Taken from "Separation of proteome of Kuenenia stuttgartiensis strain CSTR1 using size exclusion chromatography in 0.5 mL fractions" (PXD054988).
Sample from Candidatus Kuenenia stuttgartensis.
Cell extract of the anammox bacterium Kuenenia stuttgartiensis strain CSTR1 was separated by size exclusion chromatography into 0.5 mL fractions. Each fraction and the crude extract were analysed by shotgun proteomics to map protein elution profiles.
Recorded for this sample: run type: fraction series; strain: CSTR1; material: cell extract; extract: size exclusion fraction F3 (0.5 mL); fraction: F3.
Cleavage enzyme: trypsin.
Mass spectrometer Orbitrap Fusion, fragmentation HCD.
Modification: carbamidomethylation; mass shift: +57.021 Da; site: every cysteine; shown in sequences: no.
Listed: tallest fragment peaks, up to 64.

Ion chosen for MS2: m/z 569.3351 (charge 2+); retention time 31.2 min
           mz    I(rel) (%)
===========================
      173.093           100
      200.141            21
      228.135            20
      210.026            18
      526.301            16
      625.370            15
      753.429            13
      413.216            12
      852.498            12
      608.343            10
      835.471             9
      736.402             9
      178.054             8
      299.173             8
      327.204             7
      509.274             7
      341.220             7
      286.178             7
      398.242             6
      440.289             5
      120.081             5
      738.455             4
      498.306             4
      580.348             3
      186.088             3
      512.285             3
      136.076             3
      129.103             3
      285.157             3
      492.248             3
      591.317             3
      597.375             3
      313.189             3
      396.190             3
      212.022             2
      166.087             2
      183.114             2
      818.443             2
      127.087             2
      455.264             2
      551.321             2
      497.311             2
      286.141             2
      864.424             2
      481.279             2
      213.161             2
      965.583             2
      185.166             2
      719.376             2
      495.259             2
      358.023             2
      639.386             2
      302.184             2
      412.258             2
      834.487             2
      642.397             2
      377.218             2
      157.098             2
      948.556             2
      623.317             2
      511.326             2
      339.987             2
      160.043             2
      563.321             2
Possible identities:
1) NIGQIVQVIGP: confident, 99%
Modified residues: none | Molecular formula: C51H88N14O15 | Calculated mass: 1136.6554 Da | Backbone bonds with an ion: 8 of 10 | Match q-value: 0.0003 | Protein match: ATP synthase subunit beta (atpD, Q1Q3H0) | Position in protein: 8-18 | Taxon: Kuenenia stuttgartiensis | Stretches of unproven order: N1-I2, G10-P11
Marked peaks:
* 173.09 = y2
* 286.18 = y3
* 228.14 = b2
* 285.16 = b3
* 413.22 = b4
* 526.30 = b5
* 625.37 = b6
* 753.43 = b7
* 852.50 = b8
* 965.58 = b9
* 396.19 = b4-17
* 509.27 = b5-17
* 608.34 = b6-17
* 736.40 = b7-17
* 834.49 = b8-18
* 835.47 = b8-17
* 948.56 = b9-17
* 200.14 = a2
* 498.31 = a5
* 597.38 = a6
* 185.17 = int IV-28
* 186.09 = int GQ
* 213.16 = int IV
* 299.17 = int IGQ
* 327.20 = int VQV
* 341.22 = int QIV
* 398.24 = int GQIV
* 412.26 = int IGQI
* 440.29 = int IVQV